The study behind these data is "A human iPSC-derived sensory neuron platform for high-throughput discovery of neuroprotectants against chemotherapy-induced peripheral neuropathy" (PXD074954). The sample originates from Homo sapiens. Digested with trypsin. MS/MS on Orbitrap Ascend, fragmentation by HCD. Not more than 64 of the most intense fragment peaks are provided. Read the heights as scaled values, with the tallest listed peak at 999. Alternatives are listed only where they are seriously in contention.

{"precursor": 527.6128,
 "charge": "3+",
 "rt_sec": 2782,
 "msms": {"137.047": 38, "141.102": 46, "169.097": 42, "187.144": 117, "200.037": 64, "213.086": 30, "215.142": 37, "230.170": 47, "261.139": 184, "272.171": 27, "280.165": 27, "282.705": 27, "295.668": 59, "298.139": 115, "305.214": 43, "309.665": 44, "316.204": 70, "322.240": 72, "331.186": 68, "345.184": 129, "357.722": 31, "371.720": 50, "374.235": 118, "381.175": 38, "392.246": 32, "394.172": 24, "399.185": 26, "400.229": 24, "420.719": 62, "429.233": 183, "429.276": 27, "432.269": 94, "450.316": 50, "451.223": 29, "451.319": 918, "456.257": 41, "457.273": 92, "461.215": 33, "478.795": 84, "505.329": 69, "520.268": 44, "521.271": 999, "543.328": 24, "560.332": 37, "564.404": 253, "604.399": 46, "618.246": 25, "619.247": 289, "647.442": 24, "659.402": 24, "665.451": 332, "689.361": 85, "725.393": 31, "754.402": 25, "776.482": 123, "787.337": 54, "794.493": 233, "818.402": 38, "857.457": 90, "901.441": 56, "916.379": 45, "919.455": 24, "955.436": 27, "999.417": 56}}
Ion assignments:
ion	m/z
int. PA-28	141.102
int. PA	169.097
y2(2+)	282.705
int. PAE	298.139
whole tag	305.214
int. PAET	399.185
y1	451.319
b2-98	521.271
y2	564.404
b2	619.247
y3-18	647.442
y3	665.451
b4-98	689.361
y4-18	776.482
b4	787.337
y4	794.493
b5-98	818.402
b5	916.379
b6-98	919.455
b6-18	999.417
Plausible peptides:
1) (+304.21)-S(+79.97)M(+15.99)PAETIK(+304.21) (confidence 99%)
PTMs: a TMTpro tag on the N-terminus, phosphorylation on S1, oxidation on M2 and a TMTpro tag on K8
Chemical formula: C53[13C]14H116N11[15N]4O23PS
Theoretical neutral mass: 1579.8178 Da
Mass error: -0.8 ppm
Intensity explained: 60%
Bonds covered: 5 of 7
Precursor neutral mass: 1579.817 Da
Order not shown by the fragments: S1-M2, P3-A4